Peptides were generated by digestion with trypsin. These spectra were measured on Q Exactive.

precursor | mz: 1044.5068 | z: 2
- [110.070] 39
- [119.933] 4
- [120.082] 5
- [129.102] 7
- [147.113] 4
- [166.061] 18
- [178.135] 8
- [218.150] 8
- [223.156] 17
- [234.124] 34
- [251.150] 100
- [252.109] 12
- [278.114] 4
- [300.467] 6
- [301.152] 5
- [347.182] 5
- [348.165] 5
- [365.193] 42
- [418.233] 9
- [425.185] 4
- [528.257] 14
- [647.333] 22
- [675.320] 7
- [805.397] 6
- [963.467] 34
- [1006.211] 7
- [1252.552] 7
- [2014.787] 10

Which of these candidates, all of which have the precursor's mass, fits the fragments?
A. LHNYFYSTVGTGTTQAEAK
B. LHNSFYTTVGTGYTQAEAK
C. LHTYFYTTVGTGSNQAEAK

Answer: A

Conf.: 99%
Fragment ions: 110.070 -> imm(H) | 120.082 -> imm(F) | 129.102 -> y1-H2O | 147.113 -> y1 | 218.150 -> y2 | 223.156 -> a2 | 251.150 -> b2 | 252.109 -> internal HN | 278.114 -> internal NY | 301.152 -> internal TQA | 347.182 -> b3-H2O | 348.165 -> b3-NH3 | 365.193 -> b3 | 418.233 -> y4 | 528.257 -> b4 | 647.333 -> y6 | 675.320 -> b5 | 805.397 -> y8 | 963.467 -> y10